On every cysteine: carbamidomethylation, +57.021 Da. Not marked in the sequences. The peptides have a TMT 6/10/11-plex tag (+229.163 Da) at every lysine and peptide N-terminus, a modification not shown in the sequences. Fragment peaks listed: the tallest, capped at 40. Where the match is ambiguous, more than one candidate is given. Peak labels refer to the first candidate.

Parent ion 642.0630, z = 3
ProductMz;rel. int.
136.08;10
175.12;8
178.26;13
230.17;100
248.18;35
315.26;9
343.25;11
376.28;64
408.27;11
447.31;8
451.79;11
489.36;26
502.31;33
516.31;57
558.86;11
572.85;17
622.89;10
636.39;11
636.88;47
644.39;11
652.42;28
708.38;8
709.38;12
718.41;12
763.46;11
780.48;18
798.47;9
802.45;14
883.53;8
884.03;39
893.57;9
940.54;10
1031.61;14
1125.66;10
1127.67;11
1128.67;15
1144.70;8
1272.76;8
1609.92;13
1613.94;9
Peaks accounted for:
136.08,imm. Y
230.17,tag ion
376.28,y1
408.27,b3^2
451.79,b4^2
489.36,y2
516.31,b5^2
572.85,b6^2
636.39,parent-17^3
636.88,b7^2
652.42,y3
718.41,b8^2
763.46,y4-17
780.48,y4
798.47,y9^2
893.57,y5
1031.61,b5
1127.67,b6-17
1128.67,b6-17 isotope
1144.70,b6
1272.76,b7
Best match: VKESEIQYLK 0.99
Chemical formula: C80[13C]12H153N16[15N]3O24; Calculated mass: 1923.1649 Da; Intensity explained: 65%; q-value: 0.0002; Measured neutral mass: 1923.167 Da; Residues the ladder does not order: K2-E3

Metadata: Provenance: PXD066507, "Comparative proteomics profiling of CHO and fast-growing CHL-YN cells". Origin (species): Cricetulus griseus. Recorded for this sample: tmt channels: CHO-K1-IgG cells, CHL-YN-IgG cells, lung tissue (triplicates); fraction: 12. Digestion protease: trypsin. These are HCD spectra acquired on Orbitrap Fusion Lumos.